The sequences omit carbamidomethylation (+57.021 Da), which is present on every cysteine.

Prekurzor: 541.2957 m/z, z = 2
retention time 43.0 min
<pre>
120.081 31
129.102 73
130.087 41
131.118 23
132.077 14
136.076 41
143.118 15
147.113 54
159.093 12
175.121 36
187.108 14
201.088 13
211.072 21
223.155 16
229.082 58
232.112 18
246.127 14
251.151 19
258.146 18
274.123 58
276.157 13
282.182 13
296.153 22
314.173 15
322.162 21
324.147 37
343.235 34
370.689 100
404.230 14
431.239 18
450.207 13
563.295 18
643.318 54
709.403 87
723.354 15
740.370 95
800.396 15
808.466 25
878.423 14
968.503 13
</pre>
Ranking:
1. ICVPSQHLK (0.99)
Molecular formula: C47H80N14O13S
Monoisotopic mass: 1080.5750 Da
Explained intensity: 32%
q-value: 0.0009
Source protein: Transferrin (692564, O97158)
Organism: Bombyx mori
Precursor neutral mass: 1080.577 Da
Labelled peaks:
147.113 y1
709.403 y6
808.466 y7
968.503 y8
274.123 b2
129.102 y1-H2O
130.087 y1-NH3
246.127 a2
450.207 internal PSQH
563.295 internal PSQHL

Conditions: The sample was prepared from Bombyx mori. The peptides result from digestion with trypsin. Instrument used: Orbitrap Exploris 480. Fragmentation used: HCD.